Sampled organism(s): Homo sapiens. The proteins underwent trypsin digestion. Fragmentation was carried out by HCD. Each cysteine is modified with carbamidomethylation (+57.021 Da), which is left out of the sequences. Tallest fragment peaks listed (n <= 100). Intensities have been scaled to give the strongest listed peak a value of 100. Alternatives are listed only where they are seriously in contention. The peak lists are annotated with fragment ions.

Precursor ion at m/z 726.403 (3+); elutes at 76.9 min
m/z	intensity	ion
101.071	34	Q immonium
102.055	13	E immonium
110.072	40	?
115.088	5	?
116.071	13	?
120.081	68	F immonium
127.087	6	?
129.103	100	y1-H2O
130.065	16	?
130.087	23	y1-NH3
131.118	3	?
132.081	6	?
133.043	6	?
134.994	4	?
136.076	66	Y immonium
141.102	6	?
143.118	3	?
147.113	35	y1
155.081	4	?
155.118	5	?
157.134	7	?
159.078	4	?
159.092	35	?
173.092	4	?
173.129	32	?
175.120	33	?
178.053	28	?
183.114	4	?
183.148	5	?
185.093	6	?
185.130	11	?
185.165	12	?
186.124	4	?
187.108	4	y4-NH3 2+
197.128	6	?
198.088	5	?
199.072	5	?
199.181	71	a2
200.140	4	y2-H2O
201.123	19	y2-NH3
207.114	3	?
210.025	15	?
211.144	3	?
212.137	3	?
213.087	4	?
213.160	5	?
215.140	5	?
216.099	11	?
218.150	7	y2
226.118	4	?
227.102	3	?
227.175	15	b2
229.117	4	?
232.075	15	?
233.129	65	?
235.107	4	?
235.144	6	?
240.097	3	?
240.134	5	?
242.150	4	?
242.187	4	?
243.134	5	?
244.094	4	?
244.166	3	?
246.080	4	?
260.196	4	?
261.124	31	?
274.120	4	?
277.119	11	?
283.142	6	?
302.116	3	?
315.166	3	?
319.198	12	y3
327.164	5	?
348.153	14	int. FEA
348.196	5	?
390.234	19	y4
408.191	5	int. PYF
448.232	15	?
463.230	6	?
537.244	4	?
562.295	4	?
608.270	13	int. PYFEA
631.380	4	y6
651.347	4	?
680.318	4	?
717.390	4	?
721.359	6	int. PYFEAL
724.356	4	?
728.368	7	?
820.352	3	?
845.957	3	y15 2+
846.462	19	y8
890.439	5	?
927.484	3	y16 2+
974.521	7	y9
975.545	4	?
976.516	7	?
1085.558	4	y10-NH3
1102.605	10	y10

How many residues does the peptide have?
Residue count: 19.

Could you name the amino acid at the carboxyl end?
K = lysine.

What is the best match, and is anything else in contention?
IIPYFEALKQQSQQIATAK
Match confidence: 99%

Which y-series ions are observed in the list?
y1, y2, y3, y4, y6, y8, y9, y10, y15 and y16.

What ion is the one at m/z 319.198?
m/z 319.198 represents y3, namely the last 3 residues (TAK), charge 1+.

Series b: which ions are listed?
b2.